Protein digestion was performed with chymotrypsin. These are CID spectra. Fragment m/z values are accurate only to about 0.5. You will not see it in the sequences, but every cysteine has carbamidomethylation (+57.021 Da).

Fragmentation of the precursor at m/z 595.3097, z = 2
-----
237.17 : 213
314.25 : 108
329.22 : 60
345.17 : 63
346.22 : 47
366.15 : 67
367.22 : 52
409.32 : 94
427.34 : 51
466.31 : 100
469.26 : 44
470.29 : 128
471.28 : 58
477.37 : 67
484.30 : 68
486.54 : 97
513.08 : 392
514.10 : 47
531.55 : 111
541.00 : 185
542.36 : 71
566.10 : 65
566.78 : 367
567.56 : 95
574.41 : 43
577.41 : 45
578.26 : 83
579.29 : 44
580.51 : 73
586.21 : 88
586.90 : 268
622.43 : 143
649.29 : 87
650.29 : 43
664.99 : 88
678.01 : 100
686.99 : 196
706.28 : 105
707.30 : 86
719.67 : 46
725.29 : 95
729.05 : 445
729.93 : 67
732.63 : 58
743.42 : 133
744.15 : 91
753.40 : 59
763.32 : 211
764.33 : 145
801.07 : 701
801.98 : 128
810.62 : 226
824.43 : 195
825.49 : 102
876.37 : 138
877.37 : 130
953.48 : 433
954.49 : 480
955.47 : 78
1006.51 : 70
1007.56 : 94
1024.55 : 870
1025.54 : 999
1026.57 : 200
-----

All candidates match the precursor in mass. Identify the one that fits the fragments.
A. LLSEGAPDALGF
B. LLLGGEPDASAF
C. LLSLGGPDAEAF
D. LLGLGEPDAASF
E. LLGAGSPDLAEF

C, sequence LLSLGGPDAEAF.

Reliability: almost certain
Labelled peaks:
b11: 1024.55
b10: 953.48
y2: 237.17
y8: 763.32
b9: 824.43
y9: 876.37
b3: 314.25
y7: 706.28
b9 M+1: 825.49
b5-H2O: 466.31
b4-H2O: 409.32
precursor-H2O^2: 586.21
y6: 649.29
b11-H2O: 1006.51
b5: 484.30
y3: 366.15
b8: 753.40
b4: 427.34
y6 M+1: 650.29